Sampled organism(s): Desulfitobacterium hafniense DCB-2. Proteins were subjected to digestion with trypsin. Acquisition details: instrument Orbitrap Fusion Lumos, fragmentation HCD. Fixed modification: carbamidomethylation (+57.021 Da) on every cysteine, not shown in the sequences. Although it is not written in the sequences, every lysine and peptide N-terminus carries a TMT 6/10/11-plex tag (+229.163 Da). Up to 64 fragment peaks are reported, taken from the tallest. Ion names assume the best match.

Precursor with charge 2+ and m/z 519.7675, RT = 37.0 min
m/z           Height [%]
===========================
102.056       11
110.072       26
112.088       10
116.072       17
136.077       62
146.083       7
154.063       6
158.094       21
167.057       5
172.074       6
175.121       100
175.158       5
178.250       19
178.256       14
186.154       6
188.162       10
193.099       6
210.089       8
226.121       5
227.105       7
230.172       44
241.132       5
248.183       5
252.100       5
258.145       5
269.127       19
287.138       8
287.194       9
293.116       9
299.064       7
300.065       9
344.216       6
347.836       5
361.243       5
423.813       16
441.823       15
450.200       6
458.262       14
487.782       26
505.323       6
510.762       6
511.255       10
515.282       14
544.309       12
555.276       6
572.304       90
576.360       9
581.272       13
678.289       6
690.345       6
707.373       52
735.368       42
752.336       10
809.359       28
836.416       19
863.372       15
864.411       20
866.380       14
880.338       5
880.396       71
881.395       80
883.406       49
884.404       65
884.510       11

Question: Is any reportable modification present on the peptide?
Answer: Yes, as follows: deamidation on Q7.

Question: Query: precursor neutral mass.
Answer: A neutral mass of 1037.520 Da follows from (m/z − 1.00728) × 2.

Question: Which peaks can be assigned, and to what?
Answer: 175.121 = y1, 581.272 = y5, 752.336 = y7, 287.194 = b1, 344.216 = b2, 458.262 = b3, 515.282 = b4, 572.304 = b5, 735.368 = b6, 864.411 = b7, 158.094 = y1-NH3, 287.138 = y2-NH3, 450.200 = y3-NH3, 678.289 = y6-NH3, 555.276 = b5-NH3, 544.309 = a5, 707.373 = a6, 836.416 = a7, 510.762 = precursor-H2O++, 511.255 = precursor-NH3++, 112.088 = imm(R-NH3), 136.077 = imm(Y), 230.172 = intact tag

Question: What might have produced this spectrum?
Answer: GGNGGYQ(deam)R
How sure: firm, 99%

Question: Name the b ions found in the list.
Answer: b1, b2, b3, b4, b5, b6 and b7.

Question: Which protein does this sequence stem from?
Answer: Uncharacterized protein (Dhaf_0281, B8G0T0), residues 51 to 58.

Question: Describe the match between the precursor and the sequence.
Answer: theoretical_mz=519.7619; error=+10.7 ppm.

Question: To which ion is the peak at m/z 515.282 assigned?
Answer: The peak at m/z 515.282 comes from b4, that is, the first 4 residues (GGNG), charge 1+.